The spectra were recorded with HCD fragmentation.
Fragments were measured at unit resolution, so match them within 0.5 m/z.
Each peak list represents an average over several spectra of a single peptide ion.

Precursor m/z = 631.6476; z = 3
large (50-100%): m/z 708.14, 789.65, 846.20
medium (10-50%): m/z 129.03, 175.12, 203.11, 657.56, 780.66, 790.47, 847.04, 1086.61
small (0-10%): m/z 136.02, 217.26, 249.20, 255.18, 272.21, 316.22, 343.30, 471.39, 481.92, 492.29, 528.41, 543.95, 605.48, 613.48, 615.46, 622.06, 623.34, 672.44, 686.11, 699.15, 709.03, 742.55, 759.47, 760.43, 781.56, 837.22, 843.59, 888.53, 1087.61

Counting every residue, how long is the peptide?
Number of residues: 19.

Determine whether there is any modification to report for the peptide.
No, there is none to report.

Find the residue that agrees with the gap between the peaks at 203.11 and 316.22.
Subtraction gives 113.11, which matches the residue mass of leucine or isoleucine (L/I) (113.08).

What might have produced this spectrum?
AMLYTARPTESGSGGAAPR
Confidence: firm, 99%

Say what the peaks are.
y2 = 272.21 | y3 = 343.30 | y5 = 471.39 | y6 = 528.41 | y7 = 615.46 | y8 = 672.44 | y9 = 759.47 | y10 = 888.53 | y12 = 1086.61 | y12^2 = 543.95 | y13^2 = 622.06 | y14^2 = 657.56 | y15^2 = 708.14 | y16^2 = 789.65 | y17^2 = 846.20 | b2 = 203.11 | b3 = 316.22 | y2-NH3 = 255.18 | y16-H2O^2 = 780.66 | y1 or a2 = 175.12 | imm Y = 136.02 | y9 isotope = 760.43 | y12 isotope = 1087.61